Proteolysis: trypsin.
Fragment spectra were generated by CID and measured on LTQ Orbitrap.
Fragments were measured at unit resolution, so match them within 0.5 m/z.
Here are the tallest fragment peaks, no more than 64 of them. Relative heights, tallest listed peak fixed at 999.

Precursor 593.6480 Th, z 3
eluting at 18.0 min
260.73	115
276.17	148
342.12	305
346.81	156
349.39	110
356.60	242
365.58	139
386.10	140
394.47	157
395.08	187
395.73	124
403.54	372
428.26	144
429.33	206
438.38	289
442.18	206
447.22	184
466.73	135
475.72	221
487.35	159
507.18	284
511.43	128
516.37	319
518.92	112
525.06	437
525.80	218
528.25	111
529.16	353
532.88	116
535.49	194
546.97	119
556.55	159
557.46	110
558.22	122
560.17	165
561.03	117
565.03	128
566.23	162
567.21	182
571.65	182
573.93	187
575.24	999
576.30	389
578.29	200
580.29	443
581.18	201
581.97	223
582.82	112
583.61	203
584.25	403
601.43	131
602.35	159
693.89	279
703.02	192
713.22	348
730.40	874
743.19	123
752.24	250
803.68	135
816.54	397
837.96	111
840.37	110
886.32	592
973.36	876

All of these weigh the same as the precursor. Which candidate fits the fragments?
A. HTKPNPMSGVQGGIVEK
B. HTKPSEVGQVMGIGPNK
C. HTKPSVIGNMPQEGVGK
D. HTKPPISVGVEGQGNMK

HTKPNPMSGVQGGIVEK, listed as A. In terms of matched b and y ions, the counts are 16 for A, 4 for B, 5 for C and 4 for D.

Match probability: 99%
Peak annotations: 973.36 = y10, 730.40 = y7, 886.32 = y9, 580.29 = b11-H2O++, 525.06 = b10++, 816.54 = b16++, 403.54 = b7++, 516.37 = b10-H2O++, 752.24 = b15++, 475.72 = b9++, 578.29 = b5, 703.02 = b14++, 560.17 = b5-H2O, 487.35 = y10++, 602.35 = y6, 276.17 = y2, 601.43 = y12++